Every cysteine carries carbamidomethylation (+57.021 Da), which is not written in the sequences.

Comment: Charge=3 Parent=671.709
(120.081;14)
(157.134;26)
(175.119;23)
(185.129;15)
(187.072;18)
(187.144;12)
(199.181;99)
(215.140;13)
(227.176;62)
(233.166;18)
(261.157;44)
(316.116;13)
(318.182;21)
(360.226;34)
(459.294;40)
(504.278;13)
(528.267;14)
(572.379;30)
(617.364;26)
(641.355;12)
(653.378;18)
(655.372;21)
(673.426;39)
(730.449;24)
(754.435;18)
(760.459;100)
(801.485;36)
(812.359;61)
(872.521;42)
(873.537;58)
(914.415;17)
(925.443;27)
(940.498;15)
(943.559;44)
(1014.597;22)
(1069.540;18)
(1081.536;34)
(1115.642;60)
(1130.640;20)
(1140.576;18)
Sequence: LIIAEDVEGEALSTLVVNK
Probability correct: 0.99
PTMs: none
Bonds covered: 13 of 18
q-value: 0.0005
Source protein: Chaperonin GroEL 2 (groEL2, P9WPE7)
Protein positions: 246-264
Species: Mycobacterium tuberculosis
Neutral mass: 2012.105 Da
Residues whose order the peaks leave open: I3-D6, N18-K19
Assigned peaks:
(120.081;14) = n/a
(157.134;26) = int. IA-CO
(175.119;23) = n/a
(185.129;15) = int. IA
(187.072;18) = int. EG
(187.144;12) = int. TL-CO
(199.181;99) = a2
(215.140;13) = int. TL
(227.176;62) = b2
(233.166;18) = n/a
(261.157;44) = y2
(316.116;13) = int. AED
(318.182;21) = n/a
(360.226;34) = y3
(459.294;40) = y4
(504.278;13) = n/a
(528.267;14) = n/a
(572.379;30) = y5
(617.364;26) = n/a
(641.355;12) = n/a
(653.378;18) = n/a
(655.372;21) = b6
(673.426;39) = y6
(730.449;24) = n/a
(754.435;18) = b7
(760.459;100) = y7
(801.485;36) = n/a
(812.359;61) = n/a
(872.521;42) = n/a
(873.537;58) = y8
(914.415;17) = n/a
(925.443;27) = n/a
(940.498;15) = b9
(943.559;44) = n/a
(1014.597;22) = n/a
(1069.540;18) = b10
(1081.536;34) = n/a
(1115.642;60) = n/a
(1130.640;20) = y11
(1140.576;18) = b11

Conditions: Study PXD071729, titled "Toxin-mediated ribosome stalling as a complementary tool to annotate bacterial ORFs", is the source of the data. Organism(s): Mycobacterium tuberculosis H37Rv. Digestion of the proteins employed trypsin. Spectra from Orbitrap Eclipse.